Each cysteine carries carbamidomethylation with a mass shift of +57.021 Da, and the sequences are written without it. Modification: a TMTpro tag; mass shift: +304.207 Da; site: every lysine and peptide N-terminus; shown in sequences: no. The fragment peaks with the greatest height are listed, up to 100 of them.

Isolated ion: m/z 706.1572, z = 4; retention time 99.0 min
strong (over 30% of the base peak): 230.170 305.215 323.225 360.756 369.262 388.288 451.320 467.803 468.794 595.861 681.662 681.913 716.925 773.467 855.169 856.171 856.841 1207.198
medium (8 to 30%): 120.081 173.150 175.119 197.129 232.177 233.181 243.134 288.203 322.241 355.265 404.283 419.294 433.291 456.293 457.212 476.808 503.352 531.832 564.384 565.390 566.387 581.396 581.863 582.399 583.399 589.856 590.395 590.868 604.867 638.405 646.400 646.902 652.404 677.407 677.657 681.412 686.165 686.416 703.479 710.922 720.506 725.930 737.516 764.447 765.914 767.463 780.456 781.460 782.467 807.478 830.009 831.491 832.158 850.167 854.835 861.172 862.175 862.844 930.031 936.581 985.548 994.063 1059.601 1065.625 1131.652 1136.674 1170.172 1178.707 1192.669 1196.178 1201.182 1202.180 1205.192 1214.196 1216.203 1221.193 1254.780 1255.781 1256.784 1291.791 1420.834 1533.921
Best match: KQS(ph)QQLELLESELRK [secure]
Mods: phosphorylation on S3
Formula: C102[13C]21H213N26[15N]6O39P
Calculated monoisotopic mass: 2820.5932 Da
Mass error: +2.3 ppm
Intensity explained: 46%
Protein: Plexin-C1 (Plxnc1, Q9QZC2)
Position in protein: 982-996
Species: Mus musculus
Neutral mass: 2820.600 Da
Residues whose order the peaks leave open: S3-Q4, S11-E12, L13-R14
Peaks accounted for: 305.215 [tag ion], 360.756 [y3++], 369.262 [b1++], 433.291 [b2++], 451.320 [y1], 467.803 [b3-H3PO4++], 468.794 [y5++], 531.832 [b4-H3PO4++], 589.856 [y7++], 590.395 [y2-NH3], 595.861 [b5-H3PO4++], 646.400 [y8++], 646.902 [y8++ isotope], 652.404 [b6-H3PO4++], 681.662 [precursor-H3PO4++++], 681.913 [precursor-H3PO4++++ isotope], 703.479 [y3-NH3], 710.922 [y9++], 716.925 [b7-H3PO4++], 720.506 [y3], 737.516 [b1], 765.914 [b7++], 767.463 [y10++], 773.467 [b8-H3PO4++], 830.009 [b9-H3PO4++], 831.491 [y11++], 930.031 [y13-H3PO4++], 936.581 [y5], 994.063 [y14-H3PO4++], 1065.625 [y6], 1178.707 [y7], 1291.791 [y8], 1420.834 [y9], 1533.921 [y10]

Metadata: Sample from Mus musculus. Experimental condition: run type: fraction series; material: leukemia cells from xenograft; health: CRLF2-rearranged Ph-like B-cell acute lymphoblastic leukemia; treatment: ruxolitinib in vivo; extract: TiO2 phosphopeptide enrichment; mixed channels: ruxolitinib 0, 3, 7, 28, 56 days in two xenograft models; fraction: 18. Proteolytic enzyme: trypsin. Fragment spectra were generated by HCD and measured on Q Exactive HF.